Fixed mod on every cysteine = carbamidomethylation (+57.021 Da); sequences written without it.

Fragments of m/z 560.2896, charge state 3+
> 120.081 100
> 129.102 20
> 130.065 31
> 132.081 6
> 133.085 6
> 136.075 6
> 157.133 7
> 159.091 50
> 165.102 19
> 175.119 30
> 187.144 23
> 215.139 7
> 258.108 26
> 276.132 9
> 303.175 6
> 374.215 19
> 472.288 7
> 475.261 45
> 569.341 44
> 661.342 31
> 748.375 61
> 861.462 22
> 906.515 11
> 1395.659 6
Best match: FQTAGEALLSWTAQR
Assignment confidence: very strong
Other candidates: none close
Error: -0.3 ppm
Cleavages seen: 8 of 14
Order not shown by the fragments: F1-Q2, T3-L8
Identified fragments: imm F at 120.081, y_6+ at 748.375, imm W at 159.091, y_4+ at 475.261, y_5+ at 661.342, y_1+ at 175.119, AGE internal at 258.108, y_7+ at 861.462, y_3+ at 374.215, b_2+ at 276.132, y_2+ at 303.175

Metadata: The sample was obtained from Microbacterium sp. Sample conditions: strain: HG3. The digesting enzyme was trypsin. Data were collected on Q Exactive HF.